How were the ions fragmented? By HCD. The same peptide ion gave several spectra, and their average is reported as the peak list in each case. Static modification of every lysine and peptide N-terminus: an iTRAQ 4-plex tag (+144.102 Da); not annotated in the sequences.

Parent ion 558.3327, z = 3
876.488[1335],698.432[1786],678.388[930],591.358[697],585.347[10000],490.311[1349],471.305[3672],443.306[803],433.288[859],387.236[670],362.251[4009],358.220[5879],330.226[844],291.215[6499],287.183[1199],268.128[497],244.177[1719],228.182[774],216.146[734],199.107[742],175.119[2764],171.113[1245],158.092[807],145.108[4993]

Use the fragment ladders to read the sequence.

The precursor sits at m/z 558.3327 with charge 3+, so the neutral mass is 1671.976 Da.

In the y series, reading runs from the C-terminus and begins at water plus a proton (19.018):
y1 291.215: +272.197 = K(+144.10)
y2 362.251: +71.036 = A
y3 433.288: +71.037 = A
y4 490.311: +57.023 = G
y5 591.358: +101.047 = T
y6 678.388: +87.030 = S
y8 876.488: +198.100 = a gap that fits P + T (order open)
Gap from the last y ion to MH+: 796.50 = an unresolved gap

b series, N-terminal end first, starting from the mass of a proton (1.007):
b1 216.146: +215.139 = A with the terminal +144.10
b2 287.183: +71.037 = A
b3 358.220: +71.037 = A
b4 471.305: +113.085 = L/I
b5 585.347: +114.042 = N
b6 698.432: +113.085 = L/I

Joining the ladders at b 698.432 and y 876.488: 99.07 = V

Reading, N- to C-terminus: AAALNLV[gap 198.100]STGAAK (unresolved stretches are given as masses). Mass does not tell L from I, so L stands for either.

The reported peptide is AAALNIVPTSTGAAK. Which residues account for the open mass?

PT weighs 198.100, for the gap of 198.100.
Total: 1671.976 Da calculated, 1671.976 Da from the precursor.

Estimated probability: 0.99
Identified fragments:
m/z 291.215: y(1) +K
m/z 362.251: y(2) +A
m/z 433.288: y(3) +A
m/z 490.311: y(4) +G
m/z 591.358: y(5) +T
m/z 678.388: y(6) +S
m/z 876.488: y(8) +PT
m/z 216.146: b(1) +A
m/z 287.183: b(2) +A
m/z 358.220: b(3) +A
m/z 471.305: b(4) +L
m/z 585.347: b(5) +N
m/z 698.432: b(6) +I
m/z 330.226: a(3)
m/z 443.306: a(4)
m/z 171.113: int(PT-CO)
m/z 199.107: int(PT)
m/z 145.108: intact tag